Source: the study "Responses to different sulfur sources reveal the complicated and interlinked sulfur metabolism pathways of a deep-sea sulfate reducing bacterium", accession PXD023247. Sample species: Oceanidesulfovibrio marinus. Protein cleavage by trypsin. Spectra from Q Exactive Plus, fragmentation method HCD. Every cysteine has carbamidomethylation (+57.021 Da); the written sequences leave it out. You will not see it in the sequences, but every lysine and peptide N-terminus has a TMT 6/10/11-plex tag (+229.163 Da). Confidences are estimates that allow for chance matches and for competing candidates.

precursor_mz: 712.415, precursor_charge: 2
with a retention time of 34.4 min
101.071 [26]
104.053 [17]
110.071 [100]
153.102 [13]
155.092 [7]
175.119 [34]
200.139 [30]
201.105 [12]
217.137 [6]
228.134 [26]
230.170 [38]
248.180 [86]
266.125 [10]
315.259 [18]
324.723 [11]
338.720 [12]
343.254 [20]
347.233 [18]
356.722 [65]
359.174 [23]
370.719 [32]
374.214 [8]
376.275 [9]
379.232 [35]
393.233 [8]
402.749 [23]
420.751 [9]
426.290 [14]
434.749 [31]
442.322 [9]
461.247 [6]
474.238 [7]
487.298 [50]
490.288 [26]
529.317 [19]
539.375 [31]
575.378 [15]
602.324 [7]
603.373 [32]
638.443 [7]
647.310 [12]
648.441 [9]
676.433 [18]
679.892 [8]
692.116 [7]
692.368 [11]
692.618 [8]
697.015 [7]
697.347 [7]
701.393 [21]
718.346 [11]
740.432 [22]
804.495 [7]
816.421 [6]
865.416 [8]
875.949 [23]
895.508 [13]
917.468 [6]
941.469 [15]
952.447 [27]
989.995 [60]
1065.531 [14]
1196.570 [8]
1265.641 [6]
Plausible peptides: none found
Neutral mass: 1422.815 Da